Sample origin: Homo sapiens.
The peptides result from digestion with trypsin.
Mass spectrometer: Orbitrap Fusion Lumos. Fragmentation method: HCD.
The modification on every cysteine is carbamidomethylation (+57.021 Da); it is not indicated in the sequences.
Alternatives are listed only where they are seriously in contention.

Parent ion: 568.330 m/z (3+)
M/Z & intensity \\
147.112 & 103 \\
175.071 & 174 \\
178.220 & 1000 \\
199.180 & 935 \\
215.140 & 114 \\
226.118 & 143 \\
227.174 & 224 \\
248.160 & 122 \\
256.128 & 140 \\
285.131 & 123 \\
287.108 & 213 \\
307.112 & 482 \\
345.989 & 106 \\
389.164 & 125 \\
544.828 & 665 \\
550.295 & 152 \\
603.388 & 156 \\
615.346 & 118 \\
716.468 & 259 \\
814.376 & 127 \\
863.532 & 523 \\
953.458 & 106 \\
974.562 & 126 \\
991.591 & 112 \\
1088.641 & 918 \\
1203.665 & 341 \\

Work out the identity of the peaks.
y1 +K 147.11; y2 +T 248.16; y4 +K(gg)L 603.39; y5 +L 716.47; y6 +F 863.53; y7 +Q 991.59; y8 +P 1088.64; y8^2+ 544.83; y9 +D 1203.67; b2 +LI 227.17; b6 615.35; y7-17 974.56; a2 199.18; int SS 175.07; int LT 215.14; int PQ 226.12; int SSVD 389.16

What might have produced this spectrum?
LISSVDPQFLK(gg)LTK, firm

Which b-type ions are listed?
b2 and b6.